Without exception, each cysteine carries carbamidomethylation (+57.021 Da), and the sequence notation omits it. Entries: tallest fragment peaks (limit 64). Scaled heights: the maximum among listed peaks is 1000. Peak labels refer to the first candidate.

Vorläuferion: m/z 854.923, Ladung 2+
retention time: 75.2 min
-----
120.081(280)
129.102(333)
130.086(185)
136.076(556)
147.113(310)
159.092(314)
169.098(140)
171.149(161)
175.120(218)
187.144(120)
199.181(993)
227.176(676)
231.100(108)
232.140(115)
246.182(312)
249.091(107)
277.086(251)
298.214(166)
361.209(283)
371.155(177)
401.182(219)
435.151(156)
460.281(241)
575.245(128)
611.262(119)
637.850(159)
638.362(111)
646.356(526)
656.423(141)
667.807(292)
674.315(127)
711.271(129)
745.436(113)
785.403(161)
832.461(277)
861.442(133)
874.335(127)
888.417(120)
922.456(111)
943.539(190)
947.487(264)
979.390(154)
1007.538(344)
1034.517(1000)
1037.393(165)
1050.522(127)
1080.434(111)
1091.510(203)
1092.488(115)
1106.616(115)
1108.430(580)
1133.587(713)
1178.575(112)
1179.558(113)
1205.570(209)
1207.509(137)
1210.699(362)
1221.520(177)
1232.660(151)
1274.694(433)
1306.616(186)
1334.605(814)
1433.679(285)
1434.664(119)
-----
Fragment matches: 175.120 -> y(1) | 232.140 -> y(2) | 1007.538 -> y(9) | 1106.616 -> y(10) | 1274.694 -> y(12) | 637.850 -> y(12)^2 | 277.086 -> b(2) | 435.151 -> b(4) | 943.539 -> y(9)-CH4SO | 1210.699 -> y(12)-CH4SO | 371.155 -> b(4)-CH4SO | 249.091 -> a(2) | 120.081 -> F immonium
Assignment: M[Oxidation]EGTPAVGM[Oxidation]FPLTLGR 90%
Molecular formula: C74H121N19O23S2 | Theoretical neutral mass: 1707.8324 Da | Backbone bonds with an ion: 6 of 15 | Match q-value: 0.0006 | Species: Dicentrarchus labrax | Order taken from the database: M1-E2, G3-T4, P5-A6, G8-L14

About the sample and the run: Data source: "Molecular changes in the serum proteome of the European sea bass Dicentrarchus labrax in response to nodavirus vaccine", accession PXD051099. The analysed material came from Dicentrarchus labrax. Sample details: material: blood serum. Enzymatic digestion was performed using trypsin. Measured on Orbitrap Exploris 480.